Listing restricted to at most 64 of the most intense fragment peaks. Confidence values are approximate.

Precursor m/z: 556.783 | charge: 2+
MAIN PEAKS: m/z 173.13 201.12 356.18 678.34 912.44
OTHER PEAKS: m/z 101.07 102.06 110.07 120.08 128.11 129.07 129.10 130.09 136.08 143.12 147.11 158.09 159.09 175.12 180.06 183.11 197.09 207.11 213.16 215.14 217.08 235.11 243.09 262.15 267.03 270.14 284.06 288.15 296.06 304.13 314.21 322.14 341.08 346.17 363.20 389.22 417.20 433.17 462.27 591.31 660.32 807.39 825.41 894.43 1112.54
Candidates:
1. SLSFSEVTSR | 0.99
Modifications: none | Calculated monoisotopic mass: 1111.5510 Da | Share of listed intensity explained: 71% | Backbone bonds with an ion: 8 of 9 | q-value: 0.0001 | Source protein: Collagen alpha-1(XII) chain (col12a1a, A0AB32TBL0) | Protein's organism: Danio rerio
Ions assigned:
175.12  y1
262.15  y2
363.20  y3
462.27  y4
591.31  y5
678.34  y6
825.41  y7
912.44  y8
201.12  b2
288.15  b3
158.09  y1-NH3
346.17  y3-NH3
894.43  y8-H2O
183.11  b2-H2O
270.14  b3-H2O
173.13  a2
207.11  int(SF-CO)
217.08  int(SE)
235.11  int(SF)
304.13  int(SFS-H2O)
322.14  int(SFS)
102.06  E immonium
120.08  F immonium

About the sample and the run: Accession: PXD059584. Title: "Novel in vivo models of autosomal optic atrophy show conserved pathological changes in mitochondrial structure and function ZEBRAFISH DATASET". Biological source: Danio rerio. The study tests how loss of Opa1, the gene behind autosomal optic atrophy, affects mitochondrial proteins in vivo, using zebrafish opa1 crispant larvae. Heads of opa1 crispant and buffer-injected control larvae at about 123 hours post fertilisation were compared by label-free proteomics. Recorded for this sample: material: larval heads. Enzymatic digestion was performed using trypsin. Measured on Q Exactive. The software merged each recognised isotope cluster into one peak at charge 1.